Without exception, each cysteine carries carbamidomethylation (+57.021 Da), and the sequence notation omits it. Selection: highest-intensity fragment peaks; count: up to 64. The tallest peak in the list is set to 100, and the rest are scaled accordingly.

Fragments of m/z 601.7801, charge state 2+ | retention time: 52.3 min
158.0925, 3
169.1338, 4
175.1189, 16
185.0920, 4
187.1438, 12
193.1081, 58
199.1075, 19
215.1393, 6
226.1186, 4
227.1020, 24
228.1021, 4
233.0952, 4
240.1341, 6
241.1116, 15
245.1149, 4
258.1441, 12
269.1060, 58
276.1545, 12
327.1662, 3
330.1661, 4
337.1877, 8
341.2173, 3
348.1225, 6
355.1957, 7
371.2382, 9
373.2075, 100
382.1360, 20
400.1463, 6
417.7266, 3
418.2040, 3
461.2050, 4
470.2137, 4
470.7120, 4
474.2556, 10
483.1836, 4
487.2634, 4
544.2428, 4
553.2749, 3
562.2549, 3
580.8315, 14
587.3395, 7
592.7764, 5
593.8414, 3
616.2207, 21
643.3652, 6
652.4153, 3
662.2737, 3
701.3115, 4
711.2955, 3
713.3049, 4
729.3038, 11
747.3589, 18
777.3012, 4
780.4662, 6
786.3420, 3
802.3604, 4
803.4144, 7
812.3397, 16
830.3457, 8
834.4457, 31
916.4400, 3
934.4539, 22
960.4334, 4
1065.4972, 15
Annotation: {"y2+": 276.1545, "y3+": 373.2075, "y4+": 474.2556, "y5+": 587.3395, "y7+": 803.4144, "y8+": 934.4539, "y9+": 1065.4972, "b2+": 269.1060, "b3+": 400.1463, "b5+": 616.2207, "b6+": 729.3038, "b7+": 830.3457, "y2-H2O+": 258.1441, "y3-H2O+": 355.1957, "y8-H2O+": 916.4400, "b3-H2O+": 382.1360, "b4-H2O+": 483.1836, "b6-H2O+": 711.2955, "b7-H2O+": 812.3397, "a2+": 241.1116, "a6+": 701.3115, "a7+": 802.3604, "parent-H2O++": 592.7764, "internal LT-CO": 187.1438, "internal TP": 199.1075, "internal LT": 215.1393, "internal PE": 227.1020, "internal MT": 233.0952, "internal TDL": 330.1661, "internal MTD": 348.1225, "internal MTDL": 461.2050}
Plausible peptides: {"HMMTDLTPEK": "99%"}
Mods: none; Monoisotopic mass: 1201.5471 Da; Mass error: -1.2 ppm; Cleavages seen: 7 of 9; Protein match: NAD(P) transhydrogenase subunit alpha (pntA, Q5LPM8); Organism: Ruegeria pomeroyi; Measured neutral mass: 1201.546 Da; Order not shown by the fragments: T4-D5, E9-K10

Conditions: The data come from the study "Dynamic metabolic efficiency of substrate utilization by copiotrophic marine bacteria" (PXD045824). The study covers Alteromonas macleodii and Ruegeria pomeroyi DSS-3. Two copiotrophic marine bacteria, Ruegeria pomeroyi DSS-3 and Alteromonas macleodii MIT1002, were grown in batch culture on glucose, acetate, or both at equal carbon equivalents. Growth, uptake, respiration and gene and protein expression were followed through the growth cycle to understand determinants of bacterial growth and carbon use efficiency. Proteomes of biological triplicates were measured by label-free LC-MS/MS. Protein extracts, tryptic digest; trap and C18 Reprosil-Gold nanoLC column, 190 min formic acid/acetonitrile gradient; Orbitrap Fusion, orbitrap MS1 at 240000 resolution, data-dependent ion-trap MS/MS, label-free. The sample: strain: DSS-3; material: cells; medium: acetate. The peptides result from digestion with trypsin. Mass spectrometer used: Orbitrap Fusion.